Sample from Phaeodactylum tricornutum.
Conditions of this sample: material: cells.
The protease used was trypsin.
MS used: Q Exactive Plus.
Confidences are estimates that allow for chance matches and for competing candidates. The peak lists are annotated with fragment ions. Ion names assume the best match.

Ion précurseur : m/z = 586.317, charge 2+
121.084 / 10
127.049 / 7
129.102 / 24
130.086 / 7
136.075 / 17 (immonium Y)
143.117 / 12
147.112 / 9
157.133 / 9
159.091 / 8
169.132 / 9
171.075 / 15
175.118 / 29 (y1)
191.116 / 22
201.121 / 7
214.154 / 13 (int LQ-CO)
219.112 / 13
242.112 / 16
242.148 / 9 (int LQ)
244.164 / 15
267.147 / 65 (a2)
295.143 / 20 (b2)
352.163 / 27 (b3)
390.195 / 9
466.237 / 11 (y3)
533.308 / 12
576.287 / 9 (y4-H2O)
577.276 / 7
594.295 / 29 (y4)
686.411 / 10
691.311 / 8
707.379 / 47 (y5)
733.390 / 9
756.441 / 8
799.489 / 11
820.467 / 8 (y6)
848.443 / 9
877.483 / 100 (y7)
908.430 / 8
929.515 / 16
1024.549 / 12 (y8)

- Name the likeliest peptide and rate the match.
  FFGLLQQYR
Certainty: 0.99
Other candidates: none found

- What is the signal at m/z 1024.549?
  The annotation at m/z 1024.549 is y8, which stands for the last 8 residues (FGLLQQYR), charge 1+.

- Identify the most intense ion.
  Ion: y7. m/z: 877.483. Corresponds to the last 7 residues (GLLQQYR), charge 1+.

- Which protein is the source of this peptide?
  Helicase-associated domain-containing protein (PTTT1_LOCUS37929, A0A8J9X6K0), residues 163 to 171.